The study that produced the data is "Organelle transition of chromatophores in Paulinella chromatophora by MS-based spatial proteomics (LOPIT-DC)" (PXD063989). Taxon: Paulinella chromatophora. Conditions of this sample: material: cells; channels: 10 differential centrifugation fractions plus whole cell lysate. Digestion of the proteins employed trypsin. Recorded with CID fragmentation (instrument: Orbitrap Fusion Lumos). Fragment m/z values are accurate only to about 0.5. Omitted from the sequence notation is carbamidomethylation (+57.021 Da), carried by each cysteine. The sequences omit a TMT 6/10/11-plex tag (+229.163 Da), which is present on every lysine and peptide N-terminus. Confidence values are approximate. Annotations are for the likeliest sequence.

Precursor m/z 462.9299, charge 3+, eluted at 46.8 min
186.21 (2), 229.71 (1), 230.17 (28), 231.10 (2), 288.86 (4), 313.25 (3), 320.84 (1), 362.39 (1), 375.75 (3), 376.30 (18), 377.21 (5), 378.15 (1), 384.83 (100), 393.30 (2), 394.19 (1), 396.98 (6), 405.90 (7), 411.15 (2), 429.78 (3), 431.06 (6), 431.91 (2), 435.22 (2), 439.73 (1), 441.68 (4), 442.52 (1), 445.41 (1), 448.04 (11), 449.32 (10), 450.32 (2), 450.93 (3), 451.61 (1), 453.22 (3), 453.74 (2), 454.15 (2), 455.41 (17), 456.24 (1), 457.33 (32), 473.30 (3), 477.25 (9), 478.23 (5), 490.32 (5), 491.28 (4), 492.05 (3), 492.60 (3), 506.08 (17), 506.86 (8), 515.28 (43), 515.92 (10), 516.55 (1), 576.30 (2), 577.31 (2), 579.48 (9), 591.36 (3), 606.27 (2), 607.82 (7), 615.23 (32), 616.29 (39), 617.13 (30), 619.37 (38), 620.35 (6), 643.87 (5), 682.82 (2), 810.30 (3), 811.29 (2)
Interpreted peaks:
376.30 y1+ +K
477.25 y2+ +T
576.30 y3+ +V
405.90 y5++ +FS
577.31 b3+ +M(ox)EA
457.33 prec-H2O+++
Shortlist: {"M(ox)EAFSVTK": "95%"}
Molecular formula: C56[13C]8H105N11[15N]2O18S
Calculated mass: 1385.7630 Da
Explained intensity: 12%
Bond coverage: 4 of 7
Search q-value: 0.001